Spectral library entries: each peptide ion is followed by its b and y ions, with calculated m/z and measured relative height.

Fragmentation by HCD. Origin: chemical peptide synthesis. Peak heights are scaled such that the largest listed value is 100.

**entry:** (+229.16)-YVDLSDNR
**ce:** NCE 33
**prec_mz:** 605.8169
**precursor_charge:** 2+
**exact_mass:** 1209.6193
m/z	интенсивность	отнесение
175.119	9	y1
289.162	100	y2
393.234	10	b1
492.302	5	b2
604.305	24	y5
607.329	31	b3
719.332	2	y6
720.413	4	b4
807.445	3	b5
818.400	3	y7
922.472	30	b6
1036.515	2	b7
$$$$

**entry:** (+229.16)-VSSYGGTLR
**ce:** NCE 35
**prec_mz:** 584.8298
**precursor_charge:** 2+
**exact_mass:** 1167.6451
m/z	интенсивность	отнесение
175.119	100	y1
288.203	11	y2
329.239	52	b1
416.271	19	b2
503.303	36	b3
666.366	31	b4
723.387	19	b5
753.389	17	y7
780.409	45	b6
840.421	85	y8
881.457	59	b7
994.541	18	b8
$$$$

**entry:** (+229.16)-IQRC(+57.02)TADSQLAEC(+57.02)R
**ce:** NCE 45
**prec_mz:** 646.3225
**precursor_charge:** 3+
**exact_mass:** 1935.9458
m/z	интенсивность	отнесение
175.119	63	y1
314.211	14	b3 2+
335.150	100	y2
343.254	49	b1
394.226	4	b4 2+
444.750	8	b5 2+
464.192	14	y3
471.313	39	b2
480.268	8	b6 2+
535.229	37	y4
537.782	92	b7 2+
581.298	26	b8 2+
627.414	7	b3
645.327	49	b9 2+
648.313	29	y5
701.869	7	b10 2+
737.388	2	b11 2+
776.372	10	y6
797.857	1	y13 2+
863.404	62	y7
881.924	2	b13 2+
888.492	2	b5
959.529	2	b6
978.431	18	y8
1049.468	14	y9
1074.556	16	b7
1150.516	7	y10
1161.588	9	b8
1289.647	7	b9
1310.546	7	y11
$$$$

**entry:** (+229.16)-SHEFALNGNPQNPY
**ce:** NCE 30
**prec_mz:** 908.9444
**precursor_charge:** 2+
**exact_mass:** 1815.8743
m/z	интенсивность	отнесение
279.134	100	y2
393.177	12	y3
454.261	4	b2
514.772	4	b7 2+
543.282	21	b8 2+
583.304	17	b3
600.304	29	b9 2+
618.288	12	y5
648.830	8	b10 2+
712.860	8	b11 2+
730.372	17	b4
769.881	42	b12 2+
801.409	25	b5
914.493	25	b6
1028.536	17	b7
1085.558	17	b8
1199.601	46	b9
1538.755	4	b12
$$$$

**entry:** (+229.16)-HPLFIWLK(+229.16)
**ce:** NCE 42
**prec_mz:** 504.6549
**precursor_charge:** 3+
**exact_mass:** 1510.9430
m/z	интенсивность	отнесение
184.118	3	b1 2+
232.645	7	b2 2+
289.187	21	b3 2+
362.721	9	b4 2+
367.229	100	b1
376.276	69	y1
464.282	9	b2
489.360	61	y2
577.366	31	b3
675.439	30	y3
724.434	24	b4
788.523	5	y4
837.518	4	b5
935.592	1	y5
$$$$

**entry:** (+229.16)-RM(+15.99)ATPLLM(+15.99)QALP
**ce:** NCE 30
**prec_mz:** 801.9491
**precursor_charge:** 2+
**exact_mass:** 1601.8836
m/z	интенсивность	отнесение
116.071	8	y1
229.155	7	y2
386.271	1	b1
458.268	2	b6 2+
514.810	4	b7 2+
588.328	11	b8 2+
652.357	44	b9 2+
687.875	100	b10 2+
688.370	51	y6
705.392	5	b4
744.417	63	b11 2+
802.444	48	b5
915.528	2	b6
1028.612	3	b7
1175.648	2	b8
1374.744	2	b10
$$$$

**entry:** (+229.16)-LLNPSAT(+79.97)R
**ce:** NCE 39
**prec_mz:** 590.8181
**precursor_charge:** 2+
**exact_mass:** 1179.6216
m/z	интенсивность	отнесение
175.119	61	y1
343.254	70	b1
456.338	44	b2
570.381	100	b3
667.434	2	b4
754.466	15	b5
825.503	5	b6
1006.517	2	b7
$$$$

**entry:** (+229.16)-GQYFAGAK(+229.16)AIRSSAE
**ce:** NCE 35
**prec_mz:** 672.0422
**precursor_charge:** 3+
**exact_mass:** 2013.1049
m/z	интенсивность	отнесение
148.060	46	y1
219.098	41	y2
287.192	39	b1
306.130	5	y3
393.162	7	y4
415.250	78	b2
545.825	20	y8 2+
549.263	24	y5
578.314	85	b3
581.343	17	y9 2+
609.854	49	y10 2+
641.371	100	b8 2+
645.372	39	y11 2+
676.890	93	b9 2+
718.907	29	y12 2+
725.382	39	b4
733.432	56	b10 2+
796.419	20	b5
800.438	27	y13 2+
853.441	12	b6
854.999	2	b12 2+
864.468	24	y14 2+
898.515	5	b13 2+
924.478	7	b7
934.033	5	b14 2+
1090.642	5	y8
1218.700	5	y10
1289.737	2	y11
$$$$

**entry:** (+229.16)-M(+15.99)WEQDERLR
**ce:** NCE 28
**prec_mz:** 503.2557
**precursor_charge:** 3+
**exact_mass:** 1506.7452
m/z	интенсивность	отнесение
175.119	5	y1
222.656	7	y3 2+
287.177	100	y4 2+
344.690	2	y5 2+
377.206	2	b1
408.720	15	y6 2+
473.241	6	y7 2+
563.285	4	b2
566.281	2	y8 2+
610.782	2	b7 2+
667.324	3	b8 2+
692.328	4	b3
935.413	10	b5
$$$$